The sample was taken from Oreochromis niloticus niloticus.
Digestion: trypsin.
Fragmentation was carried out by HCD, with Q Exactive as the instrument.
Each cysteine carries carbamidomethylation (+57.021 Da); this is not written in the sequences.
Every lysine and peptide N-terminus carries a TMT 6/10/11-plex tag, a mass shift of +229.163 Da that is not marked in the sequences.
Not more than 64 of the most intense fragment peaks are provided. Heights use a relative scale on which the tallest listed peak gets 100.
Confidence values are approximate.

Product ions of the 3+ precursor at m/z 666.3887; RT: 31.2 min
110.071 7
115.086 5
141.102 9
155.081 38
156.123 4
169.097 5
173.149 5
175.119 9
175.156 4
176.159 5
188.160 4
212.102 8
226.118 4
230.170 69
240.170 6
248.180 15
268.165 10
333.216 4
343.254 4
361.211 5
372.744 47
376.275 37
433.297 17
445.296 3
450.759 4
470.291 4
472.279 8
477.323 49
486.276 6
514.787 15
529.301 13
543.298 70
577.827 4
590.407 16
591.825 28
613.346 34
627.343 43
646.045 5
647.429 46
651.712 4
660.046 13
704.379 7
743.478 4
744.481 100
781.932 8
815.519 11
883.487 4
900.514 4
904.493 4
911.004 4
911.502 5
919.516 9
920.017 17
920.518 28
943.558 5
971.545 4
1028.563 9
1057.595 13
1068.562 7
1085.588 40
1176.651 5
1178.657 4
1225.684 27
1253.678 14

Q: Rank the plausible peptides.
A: TRPSTAGAGGPAPGLTK (prob. 99%)

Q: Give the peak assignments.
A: y5 at 744.481, b10^2 at 543.298, cleaved tag at 230.170, y2 at 477.323, y5^2 at 372.744, y4 at 647.429, b12^2 at 627.343, b10 at 1085.588, int GP at 155.081, y1 at 376.275, b11^2 at 591.825, a12 at 1225.684, y3 at 590.407, b9^2 at 514.787, b12 at 1253.678, a10 at 1057.595, y6 at 815.519, int PGL at 268.165, int PA-CO at 141.102, b9 at 1028.563, int GGP at 212.102, b10-NH3 at 1068.562, b14^2 at 704.379, b8^2 at 486.276, int PA at 169.097, b7-NH3 at 883.487, b8 at 971.545, b7^2 at 450.759, b7 at 900.514, b2-NH3 at 470.291, int GPA at 226.118

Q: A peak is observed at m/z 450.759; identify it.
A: The m/z 450.759 peak is b7^2, meaning the first 7 residues (TRPSTAG), charge 2+.

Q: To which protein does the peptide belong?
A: Microtubule-associated protein (LOC100711676, A0A669BA63), residues 1171 to 1187.